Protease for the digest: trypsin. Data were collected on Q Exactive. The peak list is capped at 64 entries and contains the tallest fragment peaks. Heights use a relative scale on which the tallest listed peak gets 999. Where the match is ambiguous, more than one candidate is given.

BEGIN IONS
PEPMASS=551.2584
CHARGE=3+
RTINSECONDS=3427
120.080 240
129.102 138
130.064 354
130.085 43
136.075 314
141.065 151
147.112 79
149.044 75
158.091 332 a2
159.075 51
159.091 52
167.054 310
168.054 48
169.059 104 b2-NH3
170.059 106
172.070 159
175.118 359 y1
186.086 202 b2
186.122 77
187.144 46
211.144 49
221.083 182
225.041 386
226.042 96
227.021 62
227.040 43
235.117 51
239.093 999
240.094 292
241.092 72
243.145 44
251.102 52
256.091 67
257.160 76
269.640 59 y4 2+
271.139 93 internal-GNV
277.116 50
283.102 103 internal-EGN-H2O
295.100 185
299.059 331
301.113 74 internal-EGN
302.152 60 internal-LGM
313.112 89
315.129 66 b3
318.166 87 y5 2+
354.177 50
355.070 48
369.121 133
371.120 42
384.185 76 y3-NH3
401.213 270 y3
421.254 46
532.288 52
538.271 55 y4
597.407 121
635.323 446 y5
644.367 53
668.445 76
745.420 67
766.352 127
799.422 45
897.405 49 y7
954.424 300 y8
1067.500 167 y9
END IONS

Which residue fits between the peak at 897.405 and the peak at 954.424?
The gap equals 57.019 and corresponds to glycine (G), which has a residue mass of 57.021.

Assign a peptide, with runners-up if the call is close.
NAEGNVLGMMPHPER
Certainty: 99%

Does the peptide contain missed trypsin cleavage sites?
No site was missed.